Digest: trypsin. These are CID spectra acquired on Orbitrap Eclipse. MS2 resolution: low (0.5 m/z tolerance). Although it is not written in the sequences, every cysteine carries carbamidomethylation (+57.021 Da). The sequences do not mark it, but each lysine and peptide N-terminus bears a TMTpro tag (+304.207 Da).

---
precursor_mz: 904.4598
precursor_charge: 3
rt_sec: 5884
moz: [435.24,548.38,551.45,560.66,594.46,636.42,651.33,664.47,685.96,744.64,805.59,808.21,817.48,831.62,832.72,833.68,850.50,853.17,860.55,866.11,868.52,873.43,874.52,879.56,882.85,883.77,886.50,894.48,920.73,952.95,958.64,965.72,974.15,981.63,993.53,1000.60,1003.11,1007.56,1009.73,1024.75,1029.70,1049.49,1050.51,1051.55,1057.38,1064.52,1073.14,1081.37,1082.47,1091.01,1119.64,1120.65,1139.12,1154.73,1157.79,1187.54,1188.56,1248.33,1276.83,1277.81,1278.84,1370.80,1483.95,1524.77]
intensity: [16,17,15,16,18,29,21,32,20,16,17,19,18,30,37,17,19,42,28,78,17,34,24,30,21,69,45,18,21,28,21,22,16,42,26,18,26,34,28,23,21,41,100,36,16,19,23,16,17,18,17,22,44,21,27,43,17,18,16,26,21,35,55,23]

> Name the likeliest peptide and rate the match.
VFLPMDICMLHGVSQEDFLR (0.99)

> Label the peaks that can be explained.
435.24 is y3, 551.45 is b2, 594.46 is y10++, 636.42 is a3, 651.33 is y11++ or y16+++, 664.47 is b3, 831.62 is b11++, 853.17 is y14++, 894.48 is y7, 952.95 is b14++, 993.53 is y8, 1007.56 is b6, 1024.75 is y17++, 1050.51 is y9, 1051.55 is y9 M+1, 1081.37 is y18++ or b16++, 1120.65 is b7, 1139.12 is b17++, 1154.73 is y19++, 1187.54 is y10, 1188.56 is y10 M+1, 1524.77 is b10